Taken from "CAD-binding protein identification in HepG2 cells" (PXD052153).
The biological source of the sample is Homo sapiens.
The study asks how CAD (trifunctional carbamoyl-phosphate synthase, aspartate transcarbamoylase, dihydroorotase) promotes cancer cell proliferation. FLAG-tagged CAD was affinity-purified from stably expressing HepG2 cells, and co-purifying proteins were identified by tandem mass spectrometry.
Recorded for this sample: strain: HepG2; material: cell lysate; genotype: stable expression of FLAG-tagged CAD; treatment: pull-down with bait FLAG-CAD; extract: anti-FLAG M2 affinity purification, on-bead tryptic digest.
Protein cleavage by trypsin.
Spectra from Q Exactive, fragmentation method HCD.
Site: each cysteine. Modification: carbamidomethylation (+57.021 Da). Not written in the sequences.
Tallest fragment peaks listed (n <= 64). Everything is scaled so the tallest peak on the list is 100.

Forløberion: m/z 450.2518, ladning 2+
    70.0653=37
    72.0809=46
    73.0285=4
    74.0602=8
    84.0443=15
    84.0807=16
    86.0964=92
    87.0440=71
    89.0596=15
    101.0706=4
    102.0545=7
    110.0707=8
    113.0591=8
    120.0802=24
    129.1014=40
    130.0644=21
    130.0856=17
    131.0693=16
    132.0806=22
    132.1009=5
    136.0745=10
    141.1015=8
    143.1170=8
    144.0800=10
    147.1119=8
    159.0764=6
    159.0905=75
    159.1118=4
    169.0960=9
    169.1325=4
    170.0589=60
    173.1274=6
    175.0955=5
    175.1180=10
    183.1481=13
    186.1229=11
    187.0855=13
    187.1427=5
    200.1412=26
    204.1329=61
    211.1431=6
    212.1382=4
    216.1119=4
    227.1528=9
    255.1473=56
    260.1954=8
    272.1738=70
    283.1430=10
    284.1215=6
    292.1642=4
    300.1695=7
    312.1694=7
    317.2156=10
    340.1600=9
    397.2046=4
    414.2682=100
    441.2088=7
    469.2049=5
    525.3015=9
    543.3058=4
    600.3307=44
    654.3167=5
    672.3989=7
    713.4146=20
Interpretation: unassigned